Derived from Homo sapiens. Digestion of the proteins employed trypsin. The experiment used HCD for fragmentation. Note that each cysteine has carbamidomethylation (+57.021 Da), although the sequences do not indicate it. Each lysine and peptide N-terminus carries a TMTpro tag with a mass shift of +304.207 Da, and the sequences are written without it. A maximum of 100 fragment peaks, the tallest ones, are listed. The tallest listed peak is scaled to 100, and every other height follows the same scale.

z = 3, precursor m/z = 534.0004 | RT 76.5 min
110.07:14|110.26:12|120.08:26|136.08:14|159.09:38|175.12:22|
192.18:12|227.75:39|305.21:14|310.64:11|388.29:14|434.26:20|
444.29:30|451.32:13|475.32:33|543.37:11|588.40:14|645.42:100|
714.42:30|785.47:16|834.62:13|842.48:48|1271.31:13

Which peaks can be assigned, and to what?
y(1) +R (175.12), y(4) +AVV (444.29), y(5) +V (543.37), y(7) +GN (714.42), y(8) +A (785.47), y(9) +G (842.48), b(2) +GL (475.32), b(3) +L (588.40), b(4) +G (645.42), intact tag (305.21)

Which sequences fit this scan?
GLLGIGAGNVAVVR, probability 99%

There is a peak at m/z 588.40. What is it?
The peak at m/z 588.40 comes from b(3), that is, the first 3 residues (GLL), charge 1+.

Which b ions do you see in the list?
b2, b3 and b4.